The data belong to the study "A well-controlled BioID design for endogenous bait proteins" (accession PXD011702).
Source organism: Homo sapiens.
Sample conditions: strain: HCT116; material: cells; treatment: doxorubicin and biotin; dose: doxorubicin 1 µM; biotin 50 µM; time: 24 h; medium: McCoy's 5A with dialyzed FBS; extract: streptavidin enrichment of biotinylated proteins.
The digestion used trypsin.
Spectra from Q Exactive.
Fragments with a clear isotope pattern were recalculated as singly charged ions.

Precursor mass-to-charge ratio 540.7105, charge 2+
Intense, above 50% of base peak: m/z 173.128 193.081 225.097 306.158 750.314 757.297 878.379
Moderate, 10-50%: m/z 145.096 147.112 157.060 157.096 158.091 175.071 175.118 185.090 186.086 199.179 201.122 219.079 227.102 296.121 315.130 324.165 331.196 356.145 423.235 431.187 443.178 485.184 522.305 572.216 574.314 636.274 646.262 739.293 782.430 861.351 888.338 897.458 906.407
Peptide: SPEEEGQMSS
ID confidence: 0.99
Could also be: n/a
Modified residues: none
Precursor mass error: -1.2 ppm
Share of listed intensity explained: 31%
Backbone bonds with an ion: 5 of 9
From protein: Serine/arginine-rich splicing factor 8 (SRSF8, Q9BRL6)
Species: Homo sapiens
Stretches of unproven order: S1-P2, G6-Q7
Annotation: b7 757.297, y2 193.081, b5 572.216, b7-H2O 739.293, y2-H2O 175.071, int(PEE) 356.145, a2 157.096, b4 443.178, int(EGQ) 315.130, b2 185.090, b8 888.338, b3-H2O 296.121, int(PEEE) 485.184